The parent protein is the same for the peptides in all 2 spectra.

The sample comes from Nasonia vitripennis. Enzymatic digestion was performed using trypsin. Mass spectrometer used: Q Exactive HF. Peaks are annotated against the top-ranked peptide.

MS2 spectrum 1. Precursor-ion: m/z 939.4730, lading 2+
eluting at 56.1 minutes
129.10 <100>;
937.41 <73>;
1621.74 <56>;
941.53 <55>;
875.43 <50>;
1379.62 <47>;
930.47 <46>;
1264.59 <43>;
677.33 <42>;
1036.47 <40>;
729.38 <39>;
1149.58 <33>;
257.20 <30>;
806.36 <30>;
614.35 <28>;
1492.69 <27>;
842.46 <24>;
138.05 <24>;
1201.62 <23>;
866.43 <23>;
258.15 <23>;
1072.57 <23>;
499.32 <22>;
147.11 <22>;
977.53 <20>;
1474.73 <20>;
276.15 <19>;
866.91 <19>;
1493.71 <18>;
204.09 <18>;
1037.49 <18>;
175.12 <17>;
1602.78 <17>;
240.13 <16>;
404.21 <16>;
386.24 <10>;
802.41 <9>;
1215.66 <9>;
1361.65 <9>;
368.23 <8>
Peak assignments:
m/z 129.10: y1-H2O
m/z 147.11: y1
m/z 257.20: b2
m/z 258.15: y2-H2O
m/z 276.15: y2
m/z 368.23: b3-H2O
m/z 386.24: b3
m/z 404.21: y3
m/z 499.32: b4
m/z 614.35: b5
m/z 677.33: y5
m/z 729.38: b6
m/z 806.36: y6
m/z 842.46: b7
m/z 866.43: b14++
m/z 866.91: y14-NH3++
m/z 875.43: y14++
m/z 930.47: precursor-H2O++
m/z 937.41: y7
m/z 941.53: b8
m/z 1036.47: y8
m/z 1072.57: b9
m/z 1149.58: y9
m/z 1201.62: b10
m/z 1264.59: y10
m/z 1361.65: b11
m/z 1379.62: y11
m/z 1474.73: b12
m/z 1492.69: y12
m/z 1602.78: b13
m/z 1621.74: y13
Top hit: KKEIDDLVMEC(+57.02)LQEK - confident, 99%

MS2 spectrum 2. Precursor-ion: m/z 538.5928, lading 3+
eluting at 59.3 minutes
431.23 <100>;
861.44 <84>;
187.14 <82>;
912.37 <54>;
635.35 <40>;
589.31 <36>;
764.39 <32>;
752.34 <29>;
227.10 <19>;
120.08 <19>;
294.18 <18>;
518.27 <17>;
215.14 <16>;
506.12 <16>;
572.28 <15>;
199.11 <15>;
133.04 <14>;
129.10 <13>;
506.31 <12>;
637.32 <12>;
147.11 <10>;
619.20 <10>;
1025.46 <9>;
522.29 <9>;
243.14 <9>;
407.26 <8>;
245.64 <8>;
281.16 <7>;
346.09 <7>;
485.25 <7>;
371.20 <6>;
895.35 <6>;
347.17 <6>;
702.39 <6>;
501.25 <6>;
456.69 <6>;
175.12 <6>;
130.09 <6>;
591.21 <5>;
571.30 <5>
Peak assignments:
m/z 120.08: imm. F
m/z 129.10: y1-H2O
m/z 130.09: y1-NH3
m/z 133.04: imm. C(cam)
m/z 147.11: y1
m/z 243.14: b2
m/z 294.18: y2
m/z 346.09: int. DDD
m/z 347.17: int. QFA
m/z 371.20: b3
m/z 407.26: y3
m/z 456.69: y7++
m/z 501.25: b4-NH3
m/z 506.12: int. C(+57.02)DDD
m/z 518.27: b4
m/z 522.29: y4
m/z 571.30: b5-H2O
m/z 572.28: b5-NH3
m/z 589.31: b5
m/z 637.32: y5
m/z 702.39: b6
m/z 752.34: y6
m/z 895.35: y7-NH3
m/z 912.37: y7
m/z 1025.46: y8
Top hit: NKQFAIC(+57.02)DDDLFK - confident, 99%
Likely interfering peptide: TIPEEAFLR, 2+, precursor 538.29. Ions: y1 175.12, b2 215.14, y4 506.31, y5 635.35, y6 764.39, y7 861.44

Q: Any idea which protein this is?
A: Upstream activation factor subunit spp27 (A0A7M7GD48).

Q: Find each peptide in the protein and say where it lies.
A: KKEIDDLVMECLQEK (46-60), NKQFAICDDDLFK (231-243).

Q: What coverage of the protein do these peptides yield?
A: 28 of its 265 residues (11%).